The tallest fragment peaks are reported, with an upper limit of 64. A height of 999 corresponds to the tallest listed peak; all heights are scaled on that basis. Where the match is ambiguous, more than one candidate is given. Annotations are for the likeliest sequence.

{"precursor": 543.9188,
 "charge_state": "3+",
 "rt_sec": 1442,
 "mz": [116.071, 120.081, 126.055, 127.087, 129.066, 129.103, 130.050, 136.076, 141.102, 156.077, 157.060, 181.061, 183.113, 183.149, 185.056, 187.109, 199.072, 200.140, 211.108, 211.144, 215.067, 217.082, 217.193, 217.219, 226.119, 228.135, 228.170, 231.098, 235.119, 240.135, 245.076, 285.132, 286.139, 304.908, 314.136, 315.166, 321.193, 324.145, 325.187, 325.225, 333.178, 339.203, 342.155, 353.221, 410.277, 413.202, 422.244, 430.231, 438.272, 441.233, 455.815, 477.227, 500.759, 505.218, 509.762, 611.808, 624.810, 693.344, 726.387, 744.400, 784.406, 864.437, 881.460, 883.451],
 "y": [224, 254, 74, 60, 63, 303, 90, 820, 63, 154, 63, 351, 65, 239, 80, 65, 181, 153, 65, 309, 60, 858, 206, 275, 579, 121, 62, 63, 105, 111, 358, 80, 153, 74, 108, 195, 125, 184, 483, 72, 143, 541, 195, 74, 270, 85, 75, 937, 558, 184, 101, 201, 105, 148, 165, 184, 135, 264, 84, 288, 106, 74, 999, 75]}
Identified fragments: [(120.081, "Imm-F"), (136.076, "Imm-Y"), (156.077, "y1"), (217.082, "a2"), (245.076, "b2"), (342.155, "internal GFH"), (441.233, "y8(2+)"), (500.759, "y9-18(2+)"), (505.218, "internal YGFH"), (509.762, "y9(2+)"), (611.808, "y11(2+)"), (693.344, "y12(2+)"), (784.406, "y7"), (864.437, "y8-17"), (881.460, "y8")]
First choice: DEYGFHPSGTNIRH
Est. probability: 90%
Runners-up: none
Modified residues: none | Chemical formula: C71H100N22O23 | Theoretical neutral mass: 1628.7332 Da | Error: +0.9 ppm | Intensity explained: 35% | Species: Hermetia illucens | Observed mass: 1628.735 Da | Order not shown by the fragments: D1-E2, G4-F5, S8-R13

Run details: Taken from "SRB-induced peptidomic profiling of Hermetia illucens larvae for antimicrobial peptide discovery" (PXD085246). The specimen is from Hermetia illucens. The sample: material: whole larvae; time: fifth-instar larvae, 24 h after challenge; treatment: untreated control; extract: 8 M urea lysate, ultrafiltration filtrate (peptides). Protease treatment was omitted before the peptides were measured. Tandem mass spectra were obtained on Q Exactive HF-X by means of HCD fragmentation.